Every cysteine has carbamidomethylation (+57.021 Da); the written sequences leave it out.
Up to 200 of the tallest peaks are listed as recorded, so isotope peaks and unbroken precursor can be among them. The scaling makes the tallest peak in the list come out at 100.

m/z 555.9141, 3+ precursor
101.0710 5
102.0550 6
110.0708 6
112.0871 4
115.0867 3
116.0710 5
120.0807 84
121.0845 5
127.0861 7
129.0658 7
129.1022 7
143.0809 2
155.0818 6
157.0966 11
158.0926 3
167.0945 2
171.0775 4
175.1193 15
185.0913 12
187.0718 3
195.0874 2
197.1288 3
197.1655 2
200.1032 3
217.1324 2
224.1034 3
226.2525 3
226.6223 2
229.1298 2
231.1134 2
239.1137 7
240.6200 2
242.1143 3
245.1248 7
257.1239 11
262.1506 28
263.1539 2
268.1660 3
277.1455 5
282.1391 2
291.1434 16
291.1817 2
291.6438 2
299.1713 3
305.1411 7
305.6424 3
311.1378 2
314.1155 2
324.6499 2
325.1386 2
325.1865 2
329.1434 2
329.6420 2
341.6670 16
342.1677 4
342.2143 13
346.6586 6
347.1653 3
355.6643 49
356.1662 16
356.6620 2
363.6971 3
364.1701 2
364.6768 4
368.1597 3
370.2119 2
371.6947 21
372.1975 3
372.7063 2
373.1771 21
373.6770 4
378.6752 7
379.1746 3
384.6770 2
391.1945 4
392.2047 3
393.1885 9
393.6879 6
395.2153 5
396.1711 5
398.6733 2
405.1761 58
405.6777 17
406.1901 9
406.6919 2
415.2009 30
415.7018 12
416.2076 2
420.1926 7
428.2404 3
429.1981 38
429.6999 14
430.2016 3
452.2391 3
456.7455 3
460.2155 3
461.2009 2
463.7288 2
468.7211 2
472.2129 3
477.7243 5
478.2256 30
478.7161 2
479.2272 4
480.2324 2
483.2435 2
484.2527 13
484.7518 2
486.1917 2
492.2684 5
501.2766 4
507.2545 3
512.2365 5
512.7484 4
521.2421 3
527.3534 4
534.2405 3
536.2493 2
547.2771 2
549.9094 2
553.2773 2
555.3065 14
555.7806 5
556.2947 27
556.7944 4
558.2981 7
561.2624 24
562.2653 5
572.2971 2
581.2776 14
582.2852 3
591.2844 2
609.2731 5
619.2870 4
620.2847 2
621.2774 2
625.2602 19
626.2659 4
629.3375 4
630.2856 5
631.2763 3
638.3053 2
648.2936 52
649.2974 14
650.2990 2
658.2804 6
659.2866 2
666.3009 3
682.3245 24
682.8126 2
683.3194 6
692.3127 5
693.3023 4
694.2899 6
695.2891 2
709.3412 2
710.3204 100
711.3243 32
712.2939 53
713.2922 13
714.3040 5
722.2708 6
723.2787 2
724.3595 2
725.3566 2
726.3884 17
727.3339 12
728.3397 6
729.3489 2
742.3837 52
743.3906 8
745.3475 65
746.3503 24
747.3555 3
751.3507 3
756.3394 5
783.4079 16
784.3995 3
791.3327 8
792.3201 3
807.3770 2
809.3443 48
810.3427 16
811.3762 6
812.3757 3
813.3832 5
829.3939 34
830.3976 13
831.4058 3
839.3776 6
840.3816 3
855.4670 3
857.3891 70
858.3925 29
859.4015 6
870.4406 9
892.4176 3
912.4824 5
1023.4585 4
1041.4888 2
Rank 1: THRGEEFPSM[Oxidation]SESR (confidence 99%)
PTMs: oxidation on M10 | Elemental formula: C67H104N22O26S | Error: -0.5 ppm | Matched intensity: 66% | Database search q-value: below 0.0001 | Residues whose order the peaks leave open: T1-H2
Annotated peaks: 175.1193 [y1]; 262.1506 [y2]; 391.1945 [y3]; 478.2256 [y4]; 625.2602 [y5]; 712.2939 [y6]; 809.3443 [y7]; 405.1761 [y7^2]; 239.1137 [b2]; 395.2153 [b3]; 452.2391 [b4]; 226.6223 [b4^2]; 581.2776 [b5]; 291.1434 [b5^2]; 710.3204 [b6]; 355.6643 [b6^2]; 857.3891 [b7]; 429.1981 [b7^2]; 477.7243 [b8^2]; 521.2421 [b9^2]; 158.0926 [y1-NH3]; 245.1248 [y2-NH3]; 460.2155 [y4-H2O]; 461.2009 [y4-NH3]; 561.2624 [y5-CH4SO]; 648.2936 [y6-CH4SO]; 745.3475 [y7-CH4SO]; 791.3327 [y7-H2O]; 792.3201 [y7-NH3]; 373.1771 [y7-CH4SO^2]; 396.1711 [y7-H2O^2]; 892.4176 [y8-CH4SO]; 282.1391 [b5-H2O^2]; 692.3127 [b6-H2O]; 346.6586 [b6-H2O^2]; 839.3776 [b7-H2O]; 420.1926 [b7-H2O^2]; 468.7211 [b8-H2O^2]; 1023.4585 [b9-H2O]; 512.2365 [b9-H2O^2]; 682.3245 [a6]; 829.3939 [a7]; 549.9094 [parent-H2O^3]; 157.0966 [internal PS-CO]; 185.0913 [internal PS]; 187.0718 [internal GE]; 472.2129 [internal RGEE]; 480.2324 [internal HRGE]; 102.0550 [immonium E]; 110.0708 [immonium H]; 112.0871 [immonium R-NH3]; 120.0807 [immonium F]; 121.0845 [immonium F+i]; 263.1539 [y2+i]; 291.6438 [b5^2+i]; 356.1662 [b6^2+i]; 373.6770 [y7-CH4SO^2+i]; 405.6777 [y7^2+i]; 429.6999 [b7^2+i]; 430.2016 [b7^2+2i]; 479.2272 [y4+i]; 562.2653 [y5-CH4SO+i]; 582.2852 [b5+i]; 626.2659 [y5+i]; 649.2974 [y6-CH4SO+i]; 650.2990 [y6-CH4SO+2i]; 711.3243 [b6+i]; 713.2922 [y6+i]; 746.3503 [y7-CH4SO+i]; 747.3555 [y7-CH4SO+2i]; 810.3427 [y7+i]; 830.3976 [a7+i]; 831.4058 [a7+2i]; 840.3816 [b7-H2O+i]; 858.3925 [b7+i]; 859.4015 [b7+2i]

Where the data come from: Proteins were proteolysed with trypsin. Recorded on Orbitrap Exploris 480.